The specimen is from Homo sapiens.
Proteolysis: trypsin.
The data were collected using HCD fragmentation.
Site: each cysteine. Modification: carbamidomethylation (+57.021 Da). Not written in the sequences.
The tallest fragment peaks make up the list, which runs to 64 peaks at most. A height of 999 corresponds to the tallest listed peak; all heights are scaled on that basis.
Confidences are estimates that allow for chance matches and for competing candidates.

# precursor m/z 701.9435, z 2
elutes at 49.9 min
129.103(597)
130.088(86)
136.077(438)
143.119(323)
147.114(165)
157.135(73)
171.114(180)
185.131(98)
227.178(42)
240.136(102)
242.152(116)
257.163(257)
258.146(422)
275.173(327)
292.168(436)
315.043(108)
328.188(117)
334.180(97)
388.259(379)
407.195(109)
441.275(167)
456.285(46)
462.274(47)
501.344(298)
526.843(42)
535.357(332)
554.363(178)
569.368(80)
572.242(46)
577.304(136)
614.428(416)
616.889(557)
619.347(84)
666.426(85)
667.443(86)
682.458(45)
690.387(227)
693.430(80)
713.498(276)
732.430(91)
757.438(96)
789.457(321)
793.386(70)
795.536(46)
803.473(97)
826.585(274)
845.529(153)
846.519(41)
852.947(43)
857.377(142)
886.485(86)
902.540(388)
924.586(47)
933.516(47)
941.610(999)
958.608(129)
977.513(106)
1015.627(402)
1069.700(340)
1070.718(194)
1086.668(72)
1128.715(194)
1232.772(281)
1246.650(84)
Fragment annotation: 129.103: y(1)-H2O, 130.088: y(1)-NH3, 136.077: imm. Y, 143.119: a(2), 147.114: y(1), 171.114: b(2), 227.178: LL internal, 242.152: LQ internal, 257.163: y(2)-H2O, 258.146: y(2)-NH3, 275.173: y(2), 292.168: YK internal, 328.188: DLV internal, 334.180: b(3), 388.259: y(3), 407.195: YKD internal, 441.275: DLVL internal, 456.285: KDLV internal, 462.274: b(4), 501.344: y(4), 526.843: y(9)-NH3^2+, 535.357: y(9)^2+, 577.304: b(5), 614.428: y(5), 616.889: y(10)^2+, 666.426: y(11)^2+, 690.387: b(6), 693.430: precursor-NH3^2+, 713.498: y(6), 789.457: b(7), 826.585: y(7), 902.540: b(8), 924.586: y(8)-NH3, 941.610: y(8), 1015.627: b(9), 1069.700: y(9), 1128.715: b(10), 1232.772: y(10)
Top candidate: AVYKDLVLLLQK (99%)
Modifications: none; Molecular formula: C67H115N15O17; Explained intensity: 81%; Bonds covered: 11 of 11